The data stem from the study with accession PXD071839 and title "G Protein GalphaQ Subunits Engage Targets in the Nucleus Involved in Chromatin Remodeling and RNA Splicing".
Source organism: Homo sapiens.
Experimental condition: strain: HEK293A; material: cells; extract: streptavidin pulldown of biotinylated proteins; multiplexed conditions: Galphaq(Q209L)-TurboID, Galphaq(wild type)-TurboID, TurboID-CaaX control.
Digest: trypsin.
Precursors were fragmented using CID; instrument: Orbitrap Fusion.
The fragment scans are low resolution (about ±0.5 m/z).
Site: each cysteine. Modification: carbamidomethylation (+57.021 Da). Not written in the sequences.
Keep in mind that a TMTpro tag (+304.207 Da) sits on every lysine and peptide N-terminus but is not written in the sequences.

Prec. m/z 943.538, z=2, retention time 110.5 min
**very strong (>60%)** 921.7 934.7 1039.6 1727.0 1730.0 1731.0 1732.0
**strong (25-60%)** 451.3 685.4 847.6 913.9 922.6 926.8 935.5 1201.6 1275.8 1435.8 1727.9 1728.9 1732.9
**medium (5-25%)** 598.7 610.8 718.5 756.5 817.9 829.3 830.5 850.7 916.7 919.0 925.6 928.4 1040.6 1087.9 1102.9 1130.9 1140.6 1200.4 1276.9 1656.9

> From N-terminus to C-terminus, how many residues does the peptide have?
The peptide has 11 residues.

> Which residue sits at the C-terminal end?
Lysine, symbol K.

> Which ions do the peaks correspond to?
{"451.3": "y1", "685.4": "y3", "756.5": "y4", "1039.6": "y6", "1140.6": "y7", "847.6": "b5", "1201.6": "b8", "1435.8": "b10", "925.6": "y5-NH3", "830.5": "b5-NH3", "718.5": "a4", "934.7": "precursor-H2O++", "1040.6": "y6 iso1"}

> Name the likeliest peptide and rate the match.
REGVTPWASFK
Match probability: 99%

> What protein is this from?
A-kinase anchor protein 12 (AKAP12, Q02952), residues 604 to 614.

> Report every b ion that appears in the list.
b5, b8 and b10.

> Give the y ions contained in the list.
y1, y3, y4, y6 and y7.

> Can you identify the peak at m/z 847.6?
You are looking at b5 at m/z 847.6, which corresponds to the first 5 residues (REGVT), charge 1+.